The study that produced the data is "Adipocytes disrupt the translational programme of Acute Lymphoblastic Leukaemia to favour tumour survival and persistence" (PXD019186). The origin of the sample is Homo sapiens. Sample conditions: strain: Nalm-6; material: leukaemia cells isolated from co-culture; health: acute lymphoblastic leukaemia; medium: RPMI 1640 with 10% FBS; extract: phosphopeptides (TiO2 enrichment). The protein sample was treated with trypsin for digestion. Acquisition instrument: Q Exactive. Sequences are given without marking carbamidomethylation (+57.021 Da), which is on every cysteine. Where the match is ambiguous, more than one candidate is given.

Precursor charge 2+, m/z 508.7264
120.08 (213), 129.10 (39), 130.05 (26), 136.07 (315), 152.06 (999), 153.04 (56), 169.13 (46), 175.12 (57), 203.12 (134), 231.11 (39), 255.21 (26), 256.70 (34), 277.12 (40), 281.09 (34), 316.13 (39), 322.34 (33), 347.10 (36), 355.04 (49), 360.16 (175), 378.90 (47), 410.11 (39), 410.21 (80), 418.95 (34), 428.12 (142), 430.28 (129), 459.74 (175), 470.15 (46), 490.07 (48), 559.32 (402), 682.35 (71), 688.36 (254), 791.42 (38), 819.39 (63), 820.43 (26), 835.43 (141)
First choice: T(+79.97)FEEALAR - 0.99
PTMs: phosphorylation on T1; Elemental formula: C41H66N11O17P; Precursor mass error: +0.7 ppm; Explained intensity: 38%; Backbone bonds with an ion: 5 of 7; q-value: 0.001; Source protein: Chromosome transmission fidelity protein 18 homolog (CHTF18, Q8WVB6); Position in protein: 51-58; Measured neutral mass: 1015.438 Da; Stretches of unproven order: A5-A7
Peaks accounted for: 175.12 = y1, 430.28 = y4, 559.32 = y5, 688.36 = y6, 835.43 = y7, 231.11 = b2-98, 360.16 = b3-98, 459.74 = precursor-98^2, 120.08 = imm(F)